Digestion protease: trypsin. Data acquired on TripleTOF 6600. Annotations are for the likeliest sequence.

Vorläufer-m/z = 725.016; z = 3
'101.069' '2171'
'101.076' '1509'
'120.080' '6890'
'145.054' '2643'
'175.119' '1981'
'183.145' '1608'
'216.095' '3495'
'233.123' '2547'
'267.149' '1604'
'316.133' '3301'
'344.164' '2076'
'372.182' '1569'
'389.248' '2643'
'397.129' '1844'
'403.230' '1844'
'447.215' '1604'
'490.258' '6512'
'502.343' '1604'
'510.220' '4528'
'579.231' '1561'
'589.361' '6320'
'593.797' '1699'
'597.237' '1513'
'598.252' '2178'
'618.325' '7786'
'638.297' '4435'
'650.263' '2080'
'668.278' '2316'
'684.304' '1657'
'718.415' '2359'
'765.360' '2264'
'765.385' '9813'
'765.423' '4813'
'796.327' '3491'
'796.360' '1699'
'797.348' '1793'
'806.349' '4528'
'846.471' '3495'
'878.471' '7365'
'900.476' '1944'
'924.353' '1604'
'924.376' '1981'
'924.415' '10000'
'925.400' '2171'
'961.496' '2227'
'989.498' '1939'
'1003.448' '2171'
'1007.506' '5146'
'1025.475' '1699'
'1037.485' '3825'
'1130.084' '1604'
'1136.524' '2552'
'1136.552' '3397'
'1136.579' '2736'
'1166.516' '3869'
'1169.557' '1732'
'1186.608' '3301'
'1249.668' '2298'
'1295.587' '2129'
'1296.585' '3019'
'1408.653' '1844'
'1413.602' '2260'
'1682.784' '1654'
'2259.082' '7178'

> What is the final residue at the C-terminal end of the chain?
Arginine, i.e. R.

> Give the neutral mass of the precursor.
Using (m/z − 1.00728) × 3, the mass is 2172.026 Da.

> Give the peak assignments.
101.069: immonium Q
120.080: immonium F
175.119: y1
397.129: b3
403.230: y3
490.258: y4
510.220: b4
579.231: b5-H2O
597.237: b5
618.325: y5
650.263: b6-H2O
668.278: b6
765.385: y6
796.327: b7
878.471: y7
924.415: b8
989.498: y8-H2O
1007.506: y8
1037.485: b9
1136.552: y9
1166.516: b10
1295.587: b11
1296.585: b11+i
1408.653: b12

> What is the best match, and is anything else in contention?
(ac)-C(cam)HGISAQQLEELFQSLDR
Match probability: 0.99